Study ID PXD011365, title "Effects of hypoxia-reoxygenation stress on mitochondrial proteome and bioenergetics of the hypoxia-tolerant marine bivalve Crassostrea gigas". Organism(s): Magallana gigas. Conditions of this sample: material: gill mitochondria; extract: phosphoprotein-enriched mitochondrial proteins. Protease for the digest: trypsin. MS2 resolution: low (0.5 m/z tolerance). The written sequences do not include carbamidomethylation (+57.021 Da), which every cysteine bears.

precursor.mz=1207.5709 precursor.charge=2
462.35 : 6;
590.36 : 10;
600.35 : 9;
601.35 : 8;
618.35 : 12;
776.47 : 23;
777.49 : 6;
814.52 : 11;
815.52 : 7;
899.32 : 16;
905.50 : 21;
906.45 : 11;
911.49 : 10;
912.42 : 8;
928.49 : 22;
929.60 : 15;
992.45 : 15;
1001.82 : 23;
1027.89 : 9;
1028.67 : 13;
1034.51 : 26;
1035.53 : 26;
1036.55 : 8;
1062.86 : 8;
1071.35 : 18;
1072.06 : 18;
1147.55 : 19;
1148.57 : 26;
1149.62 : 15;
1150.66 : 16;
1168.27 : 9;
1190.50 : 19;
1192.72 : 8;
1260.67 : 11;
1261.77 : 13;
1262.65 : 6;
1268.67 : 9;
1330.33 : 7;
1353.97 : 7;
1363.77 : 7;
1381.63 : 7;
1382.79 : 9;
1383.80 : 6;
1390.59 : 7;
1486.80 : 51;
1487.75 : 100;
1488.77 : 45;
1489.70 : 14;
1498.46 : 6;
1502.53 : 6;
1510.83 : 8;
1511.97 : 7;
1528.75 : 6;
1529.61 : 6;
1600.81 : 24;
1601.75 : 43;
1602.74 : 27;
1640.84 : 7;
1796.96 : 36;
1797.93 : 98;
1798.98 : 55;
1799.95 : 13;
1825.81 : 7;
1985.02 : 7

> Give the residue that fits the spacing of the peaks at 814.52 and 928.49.
Taking the difference yields 113.97, in agreement with asparagine (N), residue mass 114.04.

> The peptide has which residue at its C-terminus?
That is arginine (R).

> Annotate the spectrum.
mz,ion
462.35,y4
590.36,y5
776.47,y6
905.50,y7
1034.51,y8
1147.55,y9
1260.67,y10
1486.80,y12
1600.81,y13
1796.96,y15
899.32,y15^2
1027.89,y18^2
1071.35,y19^2
618.35,b6
814.52,b8
928.49,b9
600.35,b6-H2O
911.49,b9-NH3
1363.77,b13-NH3
777.49,y6 M+1
815.52,b8 M+1
906.45,y7 M+1
912.42,b9-NH3 M+1
929.60,b9 M+1

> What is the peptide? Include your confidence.
CLSAGEPVNPELLEEWQEGTR [0.99]

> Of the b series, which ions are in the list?
b6, b8 and b9.